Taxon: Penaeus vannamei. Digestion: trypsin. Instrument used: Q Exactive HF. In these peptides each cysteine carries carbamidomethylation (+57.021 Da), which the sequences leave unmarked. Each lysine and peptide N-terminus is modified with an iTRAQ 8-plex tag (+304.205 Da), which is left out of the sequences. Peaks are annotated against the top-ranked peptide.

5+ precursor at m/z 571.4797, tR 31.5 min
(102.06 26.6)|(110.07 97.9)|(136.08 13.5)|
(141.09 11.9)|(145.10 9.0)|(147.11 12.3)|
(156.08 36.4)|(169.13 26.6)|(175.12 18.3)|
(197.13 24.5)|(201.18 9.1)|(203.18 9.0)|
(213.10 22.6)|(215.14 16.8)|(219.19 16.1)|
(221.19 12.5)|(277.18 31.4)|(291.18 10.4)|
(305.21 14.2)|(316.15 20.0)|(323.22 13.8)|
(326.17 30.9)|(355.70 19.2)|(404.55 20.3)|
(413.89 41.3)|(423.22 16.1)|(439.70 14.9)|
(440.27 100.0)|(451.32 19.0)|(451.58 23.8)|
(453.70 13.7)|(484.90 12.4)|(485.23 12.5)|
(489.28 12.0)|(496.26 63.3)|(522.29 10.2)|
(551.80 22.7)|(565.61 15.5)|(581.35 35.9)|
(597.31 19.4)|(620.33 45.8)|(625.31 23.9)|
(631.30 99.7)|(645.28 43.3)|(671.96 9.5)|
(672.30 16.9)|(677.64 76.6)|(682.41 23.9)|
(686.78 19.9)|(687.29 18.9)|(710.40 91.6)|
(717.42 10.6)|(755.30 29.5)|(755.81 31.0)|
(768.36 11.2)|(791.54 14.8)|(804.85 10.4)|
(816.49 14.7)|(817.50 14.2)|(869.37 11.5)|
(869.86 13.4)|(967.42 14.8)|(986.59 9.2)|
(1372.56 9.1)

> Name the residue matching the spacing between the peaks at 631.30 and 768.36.
The gap amounts to 137.06; the matching residue is histidine (H) at residue mass 137.06.

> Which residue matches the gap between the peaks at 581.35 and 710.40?
Observed 129.05, residue mass 129.04, matched to glutamate (E).

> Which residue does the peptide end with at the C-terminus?
R (arginine).

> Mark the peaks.
175.12 y1, 631.30 y5, 316.15 y5(2+), 768.36 y6, 1372.56 y11, 686.78 y11(2+), 755.30 y12(2+), 804.85 y13(2+), 869.37 y14(2+), 967.42 y16(2+), 645.28 y16(3+), 677.64 y17(3+), 581.35 b2, 710.40 b3, 682.41 a3, 326.17 int PVE, 423.22 int PPVE, 522.29 int PPVEV, 102.06 imm(E), 110.07 imm(H), 136.08 imm(Y), 755.81 y12(2+) M+1

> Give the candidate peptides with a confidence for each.
#1 LYELPPVEVHSCDQNHPCQAR	confident

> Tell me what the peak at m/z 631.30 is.
Ion y5 is the peak at m/z 631.30: the last 5 residues (PCQAR), charge 1+.